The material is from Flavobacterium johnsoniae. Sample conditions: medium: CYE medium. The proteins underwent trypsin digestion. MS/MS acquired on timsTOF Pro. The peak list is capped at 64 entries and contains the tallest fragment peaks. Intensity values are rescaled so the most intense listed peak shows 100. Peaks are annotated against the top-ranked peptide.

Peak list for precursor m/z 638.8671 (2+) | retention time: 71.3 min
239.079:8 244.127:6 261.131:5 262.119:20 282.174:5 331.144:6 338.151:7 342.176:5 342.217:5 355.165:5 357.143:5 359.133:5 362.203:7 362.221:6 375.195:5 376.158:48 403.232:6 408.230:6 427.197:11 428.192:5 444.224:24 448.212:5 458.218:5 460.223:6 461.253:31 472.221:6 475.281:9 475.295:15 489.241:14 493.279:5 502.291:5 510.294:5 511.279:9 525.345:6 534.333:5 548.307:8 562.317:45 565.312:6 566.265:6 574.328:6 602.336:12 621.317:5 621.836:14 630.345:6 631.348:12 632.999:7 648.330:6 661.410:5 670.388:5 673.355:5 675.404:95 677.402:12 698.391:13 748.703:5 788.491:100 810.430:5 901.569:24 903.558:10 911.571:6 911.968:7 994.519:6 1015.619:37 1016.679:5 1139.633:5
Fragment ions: y3+ = 362.203 | y4+ = 475.281 | y5+ = 562.317 | y6+ = 675.404 | y7+ = 788.491 | y8+ = 901.569 | y9+ = 1015.619 | b2+ = 262.119 | b3+ = 376.158 | b4+ = 489.241 | b5+ = 602.336 | y2-NH3+ = 244.127 | b3-NH3+ = 359.133 | b4-NH3+ = 472.221 | b6-NH3+ = 698.391 | a4+ = 461.253 | p-NH3++ = 630.345 | internal NNI = 342.176
ID: FNNIIISLTNK - near certain, 99%
Modified residues: none
Molecular formula: C58H97N15O17
Precursor error: +0.8 ppm
Backbone bonds with an ion: 7 of 10
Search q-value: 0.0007
Protein: Small ribosomal subunit protein uS11 (rpsK, A5FN17)
Observed mass: 1275.720 Da
Peptide ends: one end was not made by the enzyme
Order taken from the database: F1-N2, T9-K11